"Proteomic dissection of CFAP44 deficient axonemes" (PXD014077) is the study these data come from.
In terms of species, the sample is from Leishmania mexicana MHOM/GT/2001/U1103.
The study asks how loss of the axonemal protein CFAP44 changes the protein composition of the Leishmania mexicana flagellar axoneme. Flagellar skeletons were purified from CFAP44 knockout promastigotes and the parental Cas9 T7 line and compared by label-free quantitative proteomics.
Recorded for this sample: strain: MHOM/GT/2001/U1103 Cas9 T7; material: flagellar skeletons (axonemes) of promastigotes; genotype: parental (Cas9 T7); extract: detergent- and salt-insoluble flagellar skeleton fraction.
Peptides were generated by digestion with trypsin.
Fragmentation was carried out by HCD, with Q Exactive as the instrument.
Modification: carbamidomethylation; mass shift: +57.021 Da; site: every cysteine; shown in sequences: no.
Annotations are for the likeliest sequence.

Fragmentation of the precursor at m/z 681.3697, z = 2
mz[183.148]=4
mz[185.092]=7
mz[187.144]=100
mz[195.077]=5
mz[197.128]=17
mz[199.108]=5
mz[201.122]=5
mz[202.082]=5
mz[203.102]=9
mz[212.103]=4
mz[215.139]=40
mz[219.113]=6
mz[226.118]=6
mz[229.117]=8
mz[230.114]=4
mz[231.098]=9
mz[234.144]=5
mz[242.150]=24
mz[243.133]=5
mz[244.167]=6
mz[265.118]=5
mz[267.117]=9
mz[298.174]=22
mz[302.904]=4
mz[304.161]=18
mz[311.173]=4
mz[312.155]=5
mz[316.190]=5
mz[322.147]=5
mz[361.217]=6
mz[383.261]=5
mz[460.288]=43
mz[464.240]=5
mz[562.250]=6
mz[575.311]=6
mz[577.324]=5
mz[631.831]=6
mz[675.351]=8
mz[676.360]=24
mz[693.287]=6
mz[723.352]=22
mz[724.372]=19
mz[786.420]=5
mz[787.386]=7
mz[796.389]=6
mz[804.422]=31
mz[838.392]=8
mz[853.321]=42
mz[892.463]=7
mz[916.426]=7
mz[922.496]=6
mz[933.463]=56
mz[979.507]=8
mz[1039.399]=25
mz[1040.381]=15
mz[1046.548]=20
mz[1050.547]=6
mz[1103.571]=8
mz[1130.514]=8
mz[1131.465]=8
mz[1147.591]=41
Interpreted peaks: y3 = 361.22, y4 = 460.29, y5 = 575.31, y6 = 676.36, y7 = 804.42, y8 = 933.46, y9 = 1046.55, y10 = 1147.59, b2 = 215.14, b3 = 316.19, y7-H2O = 786.42, y7-NH3 = 787.39, y8-NH3 = 916.43, b2-H2O = 197.13, b3-H2O = 298.17, a2 = 187.14, int(QT-H2O) = 212.10, int(QT) = 230.11, int(LE) = 243.13
Candidate: TLTLEQTDVSVR (prob. 99%)
Mods: none
Formula: C57H100N16O22
Theoretical neutral mass: 1360.7198 Da
Precursor mass error: +3.7 ppm
Intensity explained: 54%
Backbone bonds with an ion: 8 of 11
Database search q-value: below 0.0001
Neutral mass: 1360.725 Da